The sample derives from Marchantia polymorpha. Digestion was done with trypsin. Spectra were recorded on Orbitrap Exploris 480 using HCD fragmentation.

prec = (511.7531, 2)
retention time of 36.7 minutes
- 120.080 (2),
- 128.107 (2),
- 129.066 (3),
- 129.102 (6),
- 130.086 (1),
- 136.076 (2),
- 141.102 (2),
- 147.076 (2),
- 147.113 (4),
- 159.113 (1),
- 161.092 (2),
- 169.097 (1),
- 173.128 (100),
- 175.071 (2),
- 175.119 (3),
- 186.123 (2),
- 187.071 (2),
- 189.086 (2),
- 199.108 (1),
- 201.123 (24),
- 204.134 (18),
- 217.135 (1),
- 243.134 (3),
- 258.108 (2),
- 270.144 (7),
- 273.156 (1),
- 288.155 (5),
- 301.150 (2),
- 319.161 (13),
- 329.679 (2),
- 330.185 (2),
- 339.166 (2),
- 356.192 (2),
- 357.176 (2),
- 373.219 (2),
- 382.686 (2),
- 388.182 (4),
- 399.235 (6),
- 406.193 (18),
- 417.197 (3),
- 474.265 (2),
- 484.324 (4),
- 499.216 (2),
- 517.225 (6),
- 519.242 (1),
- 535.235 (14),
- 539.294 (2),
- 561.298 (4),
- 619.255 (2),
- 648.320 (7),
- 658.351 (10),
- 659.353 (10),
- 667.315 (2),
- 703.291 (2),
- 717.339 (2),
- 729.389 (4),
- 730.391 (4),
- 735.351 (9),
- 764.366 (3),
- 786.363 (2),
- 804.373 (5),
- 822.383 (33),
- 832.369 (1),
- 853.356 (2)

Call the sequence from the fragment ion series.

The precursor ion (m/z 511.7531, charge 2+) has a neutral mass of 1021.492 Da.

y ions, from the C-terminus, starting at water plus a proton (19.018):
y1 147.113: +128.095 = K
y2 204.134: +57.021 = G
y3 319.161: +115.027 = possibly D
y4 406.193: +87.032 = S
y5 535.235: +129.042 = E
y6 648.320: +113.085 = L/I
y7 735.351: +87.031 = S
y8 822.383: +87.032 = S
The whole peptide (MH+) lies 200.12 above the last y ion, matching a gap that fits L/I + S, or T + V (order open)

Reading the b ions from the N-terminus, with a proton (1.007) as the start:
b2 201.123: +200.116 = a gap that fits L/I + S, or T + V (order open)
b3 288.155: +87.032 = S

Result: [200.116 Da]SSLES[115.027 Da]GK, incomplete where a mass is shown. L is written for L/I.

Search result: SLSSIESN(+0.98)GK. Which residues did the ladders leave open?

200.116 Da is SL, whose residues add up to 200.116.
115.027 Da is N(+0.98), whose residues add up to 115.027.
Whole peptide: calculated 1021.493 Da, measured 1021.492.

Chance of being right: 0.99
Annotated peaks:
- 129.102: y1-18
- 130.086: y1-17
- 147.076: int(SS-28)
- 147.113: y1
- 173.128: a2
- 175.071: int(SS)
- 186.123: y2-18
- 201.123: b2
- 204.134: y2
- 243.134: int(IE)
- 270.144: b3-18
- 288.155: b3
- 301.150: y3-18
- 319.161: y3
- 357.176: b4-18
- 388.182: y4-18
- 406.193: y4
- 417.197: int(SSIE)
- 517.225: y5-18
- 535.235: y5
- 648.320: y6
- 717.339: y7-18
- 735.351: y7
- 804.373: y8-18
- 822.383: y8